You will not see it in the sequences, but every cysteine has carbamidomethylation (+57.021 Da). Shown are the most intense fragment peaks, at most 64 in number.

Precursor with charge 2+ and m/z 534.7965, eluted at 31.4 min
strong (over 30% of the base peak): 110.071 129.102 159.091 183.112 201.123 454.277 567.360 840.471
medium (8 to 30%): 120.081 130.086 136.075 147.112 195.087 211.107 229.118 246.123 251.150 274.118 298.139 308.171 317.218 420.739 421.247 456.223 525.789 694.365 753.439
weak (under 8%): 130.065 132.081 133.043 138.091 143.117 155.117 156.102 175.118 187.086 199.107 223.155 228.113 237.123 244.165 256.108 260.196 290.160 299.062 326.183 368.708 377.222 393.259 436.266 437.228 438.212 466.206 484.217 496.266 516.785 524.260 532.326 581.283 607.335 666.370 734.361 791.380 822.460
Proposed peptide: EVSWLHGLK (near certain)
Mods: none
Chemical formula: C50H77N13O13
Calculated mass: 1067.5764 Da
Explained intensity: 73%
Order not shown by the fragments: E1-V2
Matched peaks:
147.112 → y1
260.196 → y2
317.218 → y3
454.277 → y4
567.360 → y5
753.439 → y6
377.222 → y6++
840.471 → y7
420.739 → y7++
229.118 → b2
129.102 → y1-H2O
130.086 → y1-NH3
436.266 → y4-H2O
368.708 → y6-NH3++
822.460 → y7-H2O
211.107 → b2-H2O
298.139 → b3-H2O
484.217 → b4-H2O
734.361 → b6-H2O
791.380 → b7-H2O
201.123 → a2
525.789 → parent-H2O++
195.087 → internal-HG
223.155 → internal-LH-CO
246.123 → internal-SW-CO
251.150 → internal-LH
256.108 → internal-SW-H2O
274.118 → internal-SW
308.171 → internal-LHG
437.228 → internal-WLH
524.260 → internal-SWLH
110.071 → imm(H)
159.091 → imm(W)

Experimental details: The analysed material came from Homo sapiens. Sample conditions: material: urine; clinical group: healthy; extract: protein fraction (ultrafiltration retentate, digested); fraction: fraction 7-9; method: LC-MS/MS, Q Exactive. The fragmentation method was HCD.